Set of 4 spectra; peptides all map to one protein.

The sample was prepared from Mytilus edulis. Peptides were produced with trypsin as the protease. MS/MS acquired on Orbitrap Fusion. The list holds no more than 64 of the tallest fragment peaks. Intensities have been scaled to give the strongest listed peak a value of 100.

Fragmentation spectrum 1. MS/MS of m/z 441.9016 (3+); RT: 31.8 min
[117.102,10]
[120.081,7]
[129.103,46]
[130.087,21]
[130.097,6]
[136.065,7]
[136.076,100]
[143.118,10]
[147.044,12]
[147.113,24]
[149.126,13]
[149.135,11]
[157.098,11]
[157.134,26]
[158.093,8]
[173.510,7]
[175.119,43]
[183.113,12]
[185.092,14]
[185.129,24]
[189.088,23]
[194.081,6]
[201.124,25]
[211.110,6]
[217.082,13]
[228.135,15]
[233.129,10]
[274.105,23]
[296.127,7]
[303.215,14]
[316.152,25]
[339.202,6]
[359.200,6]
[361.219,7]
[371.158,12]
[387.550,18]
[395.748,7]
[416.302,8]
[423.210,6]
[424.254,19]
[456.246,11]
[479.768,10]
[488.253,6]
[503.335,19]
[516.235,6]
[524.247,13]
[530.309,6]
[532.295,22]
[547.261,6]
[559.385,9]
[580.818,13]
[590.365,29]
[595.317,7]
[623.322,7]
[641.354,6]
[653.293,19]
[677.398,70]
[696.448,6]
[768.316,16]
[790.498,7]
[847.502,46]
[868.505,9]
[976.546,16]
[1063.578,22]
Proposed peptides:
1) YPSEGLSSSLKR (99%)
Labelled peaks: 136.076 immonium Y, 157.098 internal PS-CO, 158.093 y1-NH3, 175.119 y1, 183.113 internal LS-H2O, 185.092 internal PS, 189.088 internal SE-CO, 201.124 internal LS, 217.082 internal SE, 233.129 a2, 274.105 internal SEG, 303.215 y2, 339.202 y6(2+), 371.158 internal PSEG, 387.550 y11(3+), 395.748 y7(2+), 416.302 y3, 424.254 y8(2+), 479.768 y9-H2O(2+), 503.335 y4, 532.295 y10(2+), 580.818 y11(2+), 590.365 y5, 677.398 y6, 847.502 y8, 976.546 y9, 1063.578 y10

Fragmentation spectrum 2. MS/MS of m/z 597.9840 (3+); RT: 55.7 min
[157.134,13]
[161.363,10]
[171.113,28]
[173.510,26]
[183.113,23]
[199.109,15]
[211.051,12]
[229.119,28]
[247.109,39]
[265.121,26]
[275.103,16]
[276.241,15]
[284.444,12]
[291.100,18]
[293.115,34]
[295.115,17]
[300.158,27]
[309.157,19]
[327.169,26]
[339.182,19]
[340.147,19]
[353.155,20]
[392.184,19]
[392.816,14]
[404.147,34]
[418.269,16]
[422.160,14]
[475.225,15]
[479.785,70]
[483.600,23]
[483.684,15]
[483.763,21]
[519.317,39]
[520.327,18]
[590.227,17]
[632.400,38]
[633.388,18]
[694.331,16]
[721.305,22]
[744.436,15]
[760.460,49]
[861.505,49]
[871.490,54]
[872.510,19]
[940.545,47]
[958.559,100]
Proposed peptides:
1) EYEVEAIPTQITTGLK (99%)
Labelled peaks: 171.113 internal GL, 199.109 internal PT, 229.119 internal EV, 265.121 a2, 275.103 b2-H2O, 293.115 b2, 300.158 internal VEA, 309.157 internal PTQ-H2O, 327.169 internal PTQ, 392.184 internal YEV, 404.147 b3-H2O, 418.269 y4, 422.160 b3, 479.785 y9(2+), 519.317 y5, 632.400 y6, 721.305 b6, 760.460 y7, 861.505 y8, 940.545 y9-H2O, 958.559 y9

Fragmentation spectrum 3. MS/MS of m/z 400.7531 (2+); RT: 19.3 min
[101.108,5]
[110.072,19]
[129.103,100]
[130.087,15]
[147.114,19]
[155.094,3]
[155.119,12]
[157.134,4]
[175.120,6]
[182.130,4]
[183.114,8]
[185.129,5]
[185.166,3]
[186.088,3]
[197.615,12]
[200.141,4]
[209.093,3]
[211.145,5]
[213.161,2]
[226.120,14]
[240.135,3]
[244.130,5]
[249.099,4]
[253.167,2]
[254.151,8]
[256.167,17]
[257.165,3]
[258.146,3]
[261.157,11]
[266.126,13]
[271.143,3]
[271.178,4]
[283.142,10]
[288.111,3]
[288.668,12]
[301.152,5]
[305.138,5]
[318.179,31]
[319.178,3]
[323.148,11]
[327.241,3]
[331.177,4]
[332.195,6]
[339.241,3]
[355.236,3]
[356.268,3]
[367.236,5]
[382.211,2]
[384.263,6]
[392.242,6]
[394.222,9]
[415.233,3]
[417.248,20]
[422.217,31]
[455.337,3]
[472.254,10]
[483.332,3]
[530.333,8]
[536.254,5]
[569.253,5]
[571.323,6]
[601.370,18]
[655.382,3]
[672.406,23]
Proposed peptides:
1) KAALVGNK (99%)
Labelled peaks: 101.108 a1, 129.103 y1-H2O, 130.087 y1-NH3, 147.114 y1, 182.130 b2-H2O, 183.114 b2-NH3, 200.141 b2, 244.130 y2-NH3, 253.167 b3-H2O, 254.151 b3-NH3, 256.167 internal AAL, 261.157 y2, 271.143 internal VGN, 271.178 b3, 301.152 y3-NH3, 318.179 y3, 355.236 internal AALV, 356.268 a4, 367.236 b4-NH3, 384.263 b4, 392.242 precursor-NH3(2+), 417.248 y4, 455.337 a5, 483.332 b5, 530.333 y5, 601.370 y6, 655.382 y7-NH3, 672.406 y7

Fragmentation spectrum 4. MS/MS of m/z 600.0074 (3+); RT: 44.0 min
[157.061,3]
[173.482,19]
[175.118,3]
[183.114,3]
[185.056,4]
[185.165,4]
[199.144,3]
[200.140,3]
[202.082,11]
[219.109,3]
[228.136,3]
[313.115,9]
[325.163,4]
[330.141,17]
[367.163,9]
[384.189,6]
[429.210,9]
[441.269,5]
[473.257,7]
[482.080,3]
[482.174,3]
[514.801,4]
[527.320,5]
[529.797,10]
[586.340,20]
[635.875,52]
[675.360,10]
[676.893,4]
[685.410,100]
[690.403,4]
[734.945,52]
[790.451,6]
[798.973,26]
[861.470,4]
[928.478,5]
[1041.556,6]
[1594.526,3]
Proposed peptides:
1) SNQVVVILNRPAFQGR (99%)
Labelled peaks: 175.118 y1, 185.056 b2-NH3, 199.144 internal VV, 200.140 internal QV-CO, 202.082 b2, 228.136 internal QV, 313.115 b3-NH3, 330.141 b3, 429.210 b4, 473.257 y8(2+), 529.797 y9(2+), 586.340 y10(2+), 635.875 y11(2+), 675.360 y6, 676.893 y12-NH3(2+), 685.410 y12(2+), 734.945 y13(2+), 790.451 y14-NH3(2+), 798.973 y14(2+), 928.478 y8-NH3, 1041.556 y9-NH3

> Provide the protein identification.
Uncharacterized protein (MEDL_7520, A0A8S3QCA1).

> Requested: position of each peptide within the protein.
SNQVVVILNRPAFQGR (685-700), YPSEGLSSSLKR (791-802), KAALVGNK (807-814), EYEVEAIPTQITTGLK (843-858).

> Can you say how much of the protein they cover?
5% of the sequence (52 out of 1031 residues).